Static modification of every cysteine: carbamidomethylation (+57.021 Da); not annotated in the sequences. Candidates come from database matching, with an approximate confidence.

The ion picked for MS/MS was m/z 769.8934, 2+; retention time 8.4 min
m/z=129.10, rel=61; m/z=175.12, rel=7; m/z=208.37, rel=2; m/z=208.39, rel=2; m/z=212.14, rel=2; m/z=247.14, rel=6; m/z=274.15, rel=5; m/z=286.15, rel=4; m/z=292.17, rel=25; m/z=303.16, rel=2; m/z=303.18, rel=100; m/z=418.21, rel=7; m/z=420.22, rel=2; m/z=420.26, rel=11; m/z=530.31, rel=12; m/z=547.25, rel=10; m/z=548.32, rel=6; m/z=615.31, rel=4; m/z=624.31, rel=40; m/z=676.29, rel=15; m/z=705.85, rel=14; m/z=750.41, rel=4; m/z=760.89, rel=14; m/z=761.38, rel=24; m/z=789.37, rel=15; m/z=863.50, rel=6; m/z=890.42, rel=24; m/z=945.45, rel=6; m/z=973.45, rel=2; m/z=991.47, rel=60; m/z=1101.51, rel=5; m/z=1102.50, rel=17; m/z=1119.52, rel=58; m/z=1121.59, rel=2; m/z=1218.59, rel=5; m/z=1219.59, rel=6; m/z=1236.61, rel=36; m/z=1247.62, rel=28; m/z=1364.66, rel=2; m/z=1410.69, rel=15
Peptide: KYKQTTIEEDQR (confidence 0.99)
Modified residues: none
Elemental formula: C65H107N19O24
Mass error: -0.9 ppm
Matched intensity: 88%
Bond coverage: 11 of 11
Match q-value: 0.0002
Species: Homo sapiens
Measured neutral mass: 1537.772 Da
Order taken from the database: none
Interpreted peaks: 175.12 y1+, 274.15 b2-H2O+, 286.15 y2-NH3+, 292.17 b2+, 303.18 y2+, 418.21 y3+, 420.22 internal YKQ, 420.26 b3+, 530.31 b4-H2O+, 547.25 y4+, 548.32 b4+, 615.31 y10-H2O++, 624.31 y10++, 676.29 y5+, 705.85 y11++, 750.41 b6+, 760.89 prec-H2O++, 761.38 prec-NH3++, 789.37 y6+, 863.50 b7+, 890.42 y7+, 973.45 y8-H2O+, 991.47 y8+, 1101.51 y9-H2O+, 1102.50 y9-NH3+, 1119.52 y9+, 1121.59 b9+, 1218.59 b10-H2O+, 1219.59 b10-NH3+, 1236.61 b10+, 1247.62 y10+, 1364.66 b11+, 1410.69 y11+

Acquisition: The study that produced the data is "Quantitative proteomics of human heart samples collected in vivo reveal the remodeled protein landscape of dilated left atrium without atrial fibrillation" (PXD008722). Taxonomy: Homo sapiens. Sample conditions: material: right atrium biopsy; clinical group: mitral valve regurgitation; fraction: 8. Digestion of the proteins employed trypsin. MS2 spectra: HCD, acquired on Q Exactive.